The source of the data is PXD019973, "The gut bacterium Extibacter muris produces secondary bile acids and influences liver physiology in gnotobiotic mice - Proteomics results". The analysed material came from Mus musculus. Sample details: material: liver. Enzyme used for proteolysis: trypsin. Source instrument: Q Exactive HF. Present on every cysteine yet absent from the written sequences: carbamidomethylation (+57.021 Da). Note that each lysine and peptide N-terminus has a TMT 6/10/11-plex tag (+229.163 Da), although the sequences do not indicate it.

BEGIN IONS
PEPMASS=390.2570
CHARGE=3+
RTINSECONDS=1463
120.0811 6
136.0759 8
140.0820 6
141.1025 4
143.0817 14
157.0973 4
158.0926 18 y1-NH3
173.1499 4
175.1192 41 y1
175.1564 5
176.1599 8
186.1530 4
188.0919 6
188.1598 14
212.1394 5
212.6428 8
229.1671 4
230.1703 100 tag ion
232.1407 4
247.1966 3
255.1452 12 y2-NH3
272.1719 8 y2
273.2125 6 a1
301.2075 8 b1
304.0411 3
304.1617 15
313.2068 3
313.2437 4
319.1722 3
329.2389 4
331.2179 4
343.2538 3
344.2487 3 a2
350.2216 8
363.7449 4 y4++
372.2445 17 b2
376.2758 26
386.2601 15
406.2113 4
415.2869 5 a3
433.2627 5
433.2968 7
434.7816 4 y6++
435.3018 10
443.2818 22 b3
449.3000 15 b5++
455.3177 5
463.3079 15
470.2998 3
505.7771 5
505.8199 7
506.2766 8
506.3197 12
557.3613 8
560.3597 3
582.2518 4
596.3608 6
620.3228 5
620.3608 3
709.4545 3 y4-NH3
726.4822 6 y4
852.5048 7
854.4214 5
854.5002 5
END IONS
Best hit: AAAPKPR - 95%
Formula: C47[13C]8H95N13[15N]2O12 | Theoretical neutral mass: 1167.7494 Da | Error: -0.2 ppm | Matched intensity: 46% | Bond coverage: 5 of 6 | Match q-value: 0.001 | From protein: La-related protein 1 (Larp1, Q6ZQ58) | Protein positions: 129-135 | Taxon: Mus musculus | Order not shown by the fragments: P4-K5